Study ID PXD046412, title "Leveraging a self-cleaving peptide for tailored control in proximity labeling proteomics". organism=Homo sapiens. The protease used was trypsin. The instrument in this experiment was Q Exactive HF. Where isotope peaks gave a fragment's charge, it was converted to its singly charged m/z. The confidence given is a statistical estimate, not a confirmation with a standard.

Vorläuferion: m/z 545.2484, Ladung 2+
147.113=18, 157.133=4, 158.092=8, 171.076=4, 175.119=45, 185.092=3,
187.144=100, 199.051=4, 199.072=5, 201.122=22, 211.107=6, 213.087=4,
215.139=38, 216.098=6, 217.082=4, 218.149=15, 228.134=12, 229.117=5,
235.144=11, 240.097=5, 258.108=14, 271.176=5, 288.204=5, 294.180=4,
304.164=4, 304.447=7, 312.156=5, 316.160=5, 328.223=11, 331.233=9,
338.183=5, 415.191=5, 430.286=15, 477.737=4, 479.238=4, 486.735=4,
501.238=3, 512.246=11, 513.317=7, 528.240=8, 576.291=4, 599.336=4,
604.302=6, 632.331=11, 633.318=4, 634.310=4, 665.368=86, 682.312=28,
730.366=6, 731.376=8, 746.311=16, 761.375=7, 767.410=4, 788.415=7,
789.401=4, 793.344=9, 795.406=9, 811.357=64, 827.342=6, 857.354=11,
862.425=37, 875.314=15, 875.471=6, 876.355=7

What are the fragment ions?
y1+ at 175.119 | y2+ at 338.183 | y4+ at 512.246 | y6+ at 746.311 | b2+ at 215.139 | y1-NH3+ at 158.092 | y6-CH4SO+ at 682.312 | y7-CH4SO+ at 811.357 | a2+ at 187.144

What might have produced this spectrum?
TLESM(ox)SSYR [almost certain]

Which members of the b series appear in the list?
b2.

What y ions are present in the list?
y1, y2, y4 and y6.

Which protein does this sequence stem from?
Bromodomain adjacent to zinc finger domain protein 2A (BAZ2A, Q9UIF9), residues 995 to 1003.

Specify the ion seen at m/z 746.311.
Ion: y6+. m/z: 746.311. Corresponds to the last 6 residues (SMSSYR), charge 1+.